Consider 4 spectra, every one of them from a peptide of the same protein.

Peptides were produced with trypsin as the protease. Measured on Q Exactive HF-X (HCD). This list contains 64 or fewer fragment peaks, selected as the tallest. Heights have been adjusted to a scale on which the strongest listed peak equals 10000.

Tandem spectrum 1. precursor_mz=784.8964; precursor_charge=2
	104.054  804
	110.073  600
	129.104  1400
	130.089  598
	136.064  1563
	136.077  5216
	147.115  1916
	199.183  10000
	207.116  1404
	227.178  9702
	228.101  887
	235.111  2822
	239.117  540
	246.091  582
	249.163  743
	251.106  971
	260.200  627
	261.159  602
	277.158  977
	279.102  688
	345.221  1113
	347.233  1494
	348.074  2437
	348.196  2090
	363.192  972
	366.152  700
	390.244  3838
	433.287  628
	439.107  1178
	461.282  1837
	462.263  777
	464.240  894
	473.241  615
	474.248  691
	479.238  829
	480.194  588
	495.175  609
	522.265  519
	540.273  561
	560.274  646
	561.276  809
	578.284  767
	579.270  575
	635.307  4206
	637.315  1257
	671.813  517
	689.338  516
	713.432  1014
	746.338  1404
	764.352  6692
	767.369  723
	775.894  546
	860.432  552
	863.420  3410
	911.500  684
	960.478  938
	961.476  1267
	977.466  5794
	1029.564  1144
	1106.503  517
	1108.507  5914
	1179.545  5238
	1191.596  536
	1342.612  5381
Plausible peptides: {"ILYAMNVEGNTSEK": "99%"}
Peak labels: Imm-M (104.054) | y1-H2O (129.104) | y1-NH3 (130.089) | Imm-Y (136.077) | y1 (147.115) | a2 (199.183) | int. YA-CO (207.116) | b2 (227.178) | int. YA (235.111) | int. LY-CO (249.163) | int. LY (277.158) | int. LYA (348.196) | y3 (363.192) | int. YAM (366.152) | b3 (390.244) | a4 (433.287) | b4 (461.282) | y4 (464.240) | int. LYAM (479.238) | int. YAMN (480.194) | y5-H2O (560.274) | y5 (578.284) | y6 (635.307) | y12^2+ (671.813) | b6-NH3 (689.338) | y7-H2O (746.338) | y7 (764.352) | p-H2O^2+ (775.894) | y8 (863.420) | y9 (977.466) | y10 (1108.507) | y11 (1179.545) | y12 (1342.612)

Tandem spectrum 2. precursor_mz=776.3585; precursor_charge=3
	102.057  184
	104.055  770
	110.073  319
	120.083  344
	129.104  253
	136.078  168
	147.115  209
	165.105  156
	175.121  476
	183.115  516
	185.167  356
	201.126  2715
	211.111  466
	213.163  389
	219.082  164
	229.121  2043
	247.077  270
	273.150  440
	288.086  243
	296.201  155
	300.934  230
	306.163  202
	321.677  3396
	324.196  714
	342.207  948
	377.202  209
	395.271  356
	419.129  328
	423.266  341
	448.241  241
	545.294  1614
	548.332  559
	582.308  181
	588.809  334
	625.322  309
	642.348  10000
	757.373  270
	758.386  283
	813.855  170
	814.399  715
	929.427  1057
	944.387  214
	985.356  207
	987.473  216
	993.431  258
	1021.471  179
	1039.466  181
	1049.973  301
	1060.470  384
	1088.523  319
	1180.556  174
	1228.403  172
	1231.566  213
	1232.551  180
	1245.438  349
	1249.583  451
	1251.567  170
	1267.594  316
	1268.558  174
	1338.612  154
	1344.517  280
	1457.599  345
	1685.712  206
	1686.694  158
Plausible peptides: {"EVLVEMHGNNGSMDGDPPAAMR": "99%"}
Peak labels: a1 (102.057) | Imm-M (104.055) | Imm-H (110.073) | y1 (175.121) | int. VL-CO (185.167) | a2 (201.126) | b2-H2O (211.111) | int. VL (213.163) | int. SM (219.082) | b2 (229.121) | int. MD (247.077) | y5^2+ (273.150) | int. DGD (288.086) | y2 (306.163) | y6^2+ (321.677) | b3-H2O (324.196) | b3 (342.207) | y3 (377.202) | int. MDGD (419.129) | b4-H2O (423.266) | y4 (448.241) | y5 (545.294) | y6-NH3 (625.322) | y6 (642.348) | y7 (757.373) | y16^2+ (813.855) | y8 (814.399) | y9 (929.427) | y19^2+ (993.431) | y20^2+ (1049.973) | y10 (1060.470) | b11 (1180.556) | b12-H2O (1249.583) | b12 (1267.594) | b16 (1685.712)

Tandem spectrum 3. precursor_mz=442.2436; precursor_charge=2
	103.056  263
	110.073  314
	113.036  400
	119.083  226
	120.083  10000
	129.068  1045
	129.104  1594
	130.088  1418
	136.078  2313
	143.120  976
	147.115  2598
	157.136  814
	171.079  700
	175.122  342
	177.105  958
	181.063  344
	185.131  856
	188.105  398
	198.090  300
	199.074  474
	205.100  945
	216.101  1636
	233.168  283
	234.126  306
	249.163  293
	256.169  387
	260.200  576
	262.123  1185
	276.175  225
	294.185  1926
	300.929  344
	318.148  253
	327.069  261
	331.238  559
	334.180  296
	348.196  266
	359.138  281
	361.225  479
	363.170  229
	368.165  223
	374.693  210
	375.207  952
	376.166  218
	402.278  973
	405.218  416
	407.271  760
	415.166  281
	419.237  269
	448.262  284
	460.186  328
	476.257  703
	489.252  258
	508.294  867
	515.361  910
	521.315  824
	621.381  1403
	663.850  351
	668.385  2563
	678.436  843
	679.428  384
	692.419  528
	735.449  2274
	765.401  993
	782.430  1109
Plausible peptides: {"TNFNLFK": "99%"}
Peak labels: Imm-F (120.083) | y1-H2O (129.104) | y1-NH3 (130.088) | y1 (147.115) | a2 (188.105) | b2-H2O (198.090) | b2-NH3 (199.074) | b2 (216.101) | int. NF-CO (234.126) | int. NF (262.123) | y2-H2O (276.175) | y2 (294.185) | b3 (363.170) | int. FNL (375.207) | int. NFN (376.166) | y3 (407.271) | b4-NH3 (460.186) | int. NFNL (489.252) | y4 (521.315) | y5 (668.385) | y6-NH3 (765.401) | y6 (782.430)

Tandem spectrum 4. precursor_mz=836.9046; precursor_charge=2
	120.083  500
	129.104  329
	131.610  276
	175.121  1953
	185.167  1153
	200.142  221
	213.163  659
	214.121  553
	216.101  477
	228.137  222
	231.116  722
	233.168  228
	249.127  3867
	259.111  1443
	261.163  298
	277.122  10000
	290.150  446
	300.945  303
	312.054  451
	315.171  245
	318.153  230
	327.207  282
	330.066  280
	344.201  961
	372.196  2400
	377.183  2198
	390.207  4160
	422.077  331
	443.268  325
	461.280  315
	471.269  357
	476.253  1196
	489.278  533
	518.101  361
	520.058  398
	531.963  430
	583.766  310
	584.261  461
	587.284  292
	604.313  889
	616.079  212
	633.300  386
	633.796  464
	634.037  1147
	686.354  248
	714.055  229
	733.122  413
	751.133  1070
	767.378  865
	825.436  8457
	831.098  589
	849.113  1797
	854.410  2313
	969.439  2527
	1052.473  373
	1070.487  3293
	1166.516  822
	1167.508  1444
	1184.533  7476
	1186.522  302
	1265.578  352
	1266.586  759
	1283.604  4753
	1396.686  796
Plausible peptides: {"EFIVNTDSYQVSDR": "99%"}
Peak labels: Imm-F (120.083) | y1 (175.121) | int. IV-CO (185.167) | int. QV-CO (200.142) | int. IV (213.163) | int. VN (214.121) | int. NT (216.101) | int. QV (228.137) | int. FI-CO (233.168) | a2 (249.127) | b2-H2O (259.111) | int. FI (261.163) | b2 (277.122) | y2 (290.150) | int. VNT (315.171) | int. IVN (327.207) | b3-H2O (372.196) | y3 (377.183) | b3 (390.207) | a4 (461.280) | b4-H2O (471.269) | y4 (476.253) | b4 (489.278) | y10-H2O^2+ (583.766) | y10-NH3^2+ (584.261) | y5-NH3 (587.284) | y5 (604.313) | y11-H2O^2+ (633.300) | y11-NH3^2+ (633.796) | b6-H2O (686.354) | y6 (767.378) | y7 (854.410) | y8 (969.439) | b9-NH3 (1052.473) | y9 (1070.487) | y10-H2O (1166.516) | y10-NH3 (1167.508) | y10 (1184.533) | y11-NH3 (1266.586) | y11 (1283.604) | y12 (1396.686)

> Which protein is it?
DNA topoisomerase 4 subunit A (parC, A0AAW9JUK9, Carnobacterium maltaromaticum).

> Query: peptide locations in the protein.
ILYAMNVEGNTSEK (47-60), EVLVEMHGNNGSMDGDPPAAMR (99-120), TNFNLFK (364-370), EFIVNTDSYQVSDR (775-788).

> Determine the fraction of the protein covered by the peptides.
Covered: 57 of 823 residues = 7%.